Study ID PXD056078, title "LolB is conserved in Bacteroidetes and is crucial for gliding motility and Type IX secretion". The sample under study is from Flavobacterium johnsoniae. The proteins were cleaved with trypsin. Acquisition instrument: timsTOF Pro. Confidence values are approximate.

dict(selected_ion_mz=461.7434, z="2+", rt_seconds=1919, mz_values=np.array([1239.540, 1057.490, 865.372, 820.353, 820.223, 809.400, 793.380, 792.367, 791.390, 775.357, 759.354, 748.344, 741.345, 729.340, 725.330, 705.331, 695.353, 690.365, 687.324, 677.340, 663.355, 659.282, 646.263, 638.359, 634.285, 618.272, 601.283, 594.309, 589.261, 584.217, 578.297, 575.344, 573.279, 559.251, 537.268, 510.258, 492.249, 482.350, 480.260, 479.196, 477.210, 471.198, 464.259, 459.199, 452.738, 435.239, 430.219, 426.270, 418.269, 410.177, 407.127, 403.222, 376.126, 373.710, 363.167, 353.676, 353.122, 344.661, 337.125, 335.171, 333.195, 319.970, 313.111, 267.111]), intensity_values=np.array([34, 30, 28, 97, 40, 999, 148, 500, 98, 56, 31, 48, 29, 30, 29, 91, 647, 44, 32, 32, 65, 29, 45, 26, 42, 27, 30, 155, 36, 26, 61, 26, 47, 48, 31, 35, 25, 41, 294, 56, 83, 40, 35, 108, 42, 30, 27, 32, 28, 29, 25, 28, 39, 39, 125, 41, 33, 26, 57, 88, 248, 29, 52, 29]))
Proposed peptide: INTNFWK [very high, 99%]
Mods: none; Share of listed intensity explained: 60%; Cleavages seen: 5 of 6; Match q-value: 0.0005; Source protein: Protein involved in gliding motility RemB (SAMN05444388_101257, A0A1M5G520); Protein's organism: Flavobacterium johnsoniae; Measured neutral mass: 921.472 Da; Order taken from the database: W6-K7
Explained peaks: y2 (333.195); int. TNF (363.167); precursor-H2O++ (452.738); int. NTNF (477.210); y3 (480.260); b5-NH3 (573.279); y4 (594.309); y5-H2O (677.340); y5 (695.353); b6-NH3 (759.354); y6-H2O (791.390); y6-NH3 (792.367); y6 (809.400)